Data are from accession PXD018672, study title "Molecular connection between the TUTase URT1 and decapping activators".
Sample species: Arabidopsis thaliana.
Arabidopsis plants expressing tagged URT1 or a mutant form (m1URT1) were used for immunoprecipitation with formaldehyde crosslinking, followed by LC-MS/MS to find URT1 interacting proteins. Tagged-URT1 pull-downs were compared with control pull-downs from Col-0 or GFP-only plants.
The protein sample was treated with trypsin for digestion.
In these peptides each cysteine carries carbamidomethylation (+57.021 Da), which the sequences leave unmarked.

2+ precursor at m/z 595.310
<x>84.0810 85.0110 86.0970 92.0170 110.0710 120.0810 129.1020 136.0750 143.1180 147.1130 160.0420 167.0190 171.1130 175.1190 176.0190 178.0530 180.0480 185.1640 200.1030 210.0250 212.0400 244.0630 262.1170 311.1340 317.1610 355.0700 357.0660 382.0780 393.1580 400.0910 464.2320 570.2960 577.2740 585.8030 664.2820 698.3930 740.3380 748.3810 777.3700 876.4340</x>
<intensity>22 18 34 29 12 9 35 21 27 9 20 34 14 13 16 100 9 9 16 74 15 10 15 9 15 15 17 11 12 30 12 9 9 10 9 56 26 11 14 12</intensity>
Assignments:
y1 +K 147.11
y7 698.39
b3 +FGG 262.12
b4 +M 393.16
y1-H2O 129.10
immonium K-NH3 84.08
immonium F 120.08
Top candidate: FGGMVPSPGGRK
Assignment confidence: probable
Lower-ranked matches: nothing close
Modifications: none
Monoisotopic mass: 1188.6074 Da
Explained intensity: 19%
Cleavages seen: 4 of 11
Measured neutral mass: 1188.605 Da